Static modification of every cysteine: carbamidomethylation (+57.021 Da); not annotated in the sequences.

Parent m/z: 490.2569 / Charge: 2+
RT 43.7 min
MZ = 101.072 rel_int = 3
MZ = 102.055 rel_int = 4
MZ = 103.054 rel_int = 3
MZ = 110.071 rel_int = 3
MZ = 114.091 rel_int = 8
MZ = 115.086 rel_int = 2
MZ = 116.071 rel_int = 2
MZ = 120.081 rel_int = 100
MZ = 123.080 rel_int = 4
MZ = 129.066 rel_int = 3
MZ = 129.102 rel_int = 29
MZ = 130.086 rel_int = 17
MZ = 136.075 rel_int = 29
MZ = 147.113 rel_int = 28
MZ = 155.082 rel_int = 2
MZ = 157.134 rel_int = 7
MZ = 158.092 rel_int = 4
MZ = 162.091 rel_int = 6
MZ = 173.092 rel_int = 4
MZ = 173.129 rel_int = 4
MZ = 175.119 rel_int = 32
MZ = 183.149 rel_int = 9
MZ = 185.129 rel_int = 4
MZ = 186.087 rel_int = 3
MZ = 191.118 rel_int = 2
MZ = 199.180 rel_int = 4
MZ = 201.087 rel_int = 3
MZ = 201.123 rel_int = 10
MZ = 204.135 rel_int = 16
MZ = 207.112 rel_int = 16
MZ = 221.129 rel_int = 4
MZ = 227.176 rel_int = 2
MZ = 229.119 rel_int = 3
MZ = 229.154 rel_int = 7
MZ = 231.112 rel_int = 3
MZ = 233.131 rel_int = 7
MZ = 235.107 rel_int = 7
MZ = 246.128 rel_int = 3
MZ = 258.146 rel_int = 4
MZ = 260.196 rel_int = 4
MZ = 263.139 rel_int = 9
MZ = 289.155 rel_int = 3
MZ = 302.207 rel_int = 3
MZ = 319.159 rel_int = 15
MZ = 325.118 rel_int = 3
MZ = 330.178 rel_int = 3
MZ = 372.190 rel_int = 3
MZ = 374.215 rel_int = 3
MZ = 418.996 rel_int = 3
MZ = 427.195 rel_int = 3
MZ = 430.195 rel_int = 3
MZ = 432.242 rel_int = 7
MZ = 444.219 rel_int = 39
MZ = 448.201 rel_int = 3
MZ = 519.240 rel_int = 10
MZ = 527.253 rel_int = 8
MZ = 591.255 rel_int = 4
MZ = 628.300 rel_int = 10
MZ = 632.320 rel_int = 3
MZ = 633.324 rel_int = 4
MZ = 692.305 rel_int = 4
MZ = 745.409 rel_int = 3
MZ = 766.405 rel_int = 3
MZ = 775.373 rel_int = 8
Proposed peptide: FSLIAEDGK
Probability correct: 0.99
Mods: none
Molecular formula: C44H70N10O15
Monoisotopic mass: 978.5022 Da
Mass error: -3.0 ppm
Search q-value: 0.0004
Protein match: Redoxin domain-containing protein (PTTT1_LOCUS50200, A0A8J9TMU1)
Observed mass: 978.499 Da
Order taken from the database: F1-S2
Peak assignments: 120.081 is Imm-F; 129.102 is y1-H2O; 147.113 is y1; 130.086 is y1-NH3; 204.135 is y2; 207.112 is a2; 319.159 is y3; 519.240 is y5; 235.107 is b2; 102.055 is Imm-E; 330.178 is b3-H2O; 448.201 is y4; 632.320 is y6; 430.195 is y4-H2O; 745.409 is y7

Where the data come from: In terms of species, the sample is from Phaeodactylum tricornutum. Sample conditions: strain: Pt1 CCMP2561; material: cells; time: 7 days. The proteins had been digested by trypsin. Data were collected with HCD fragmentation on Q Exactive HF.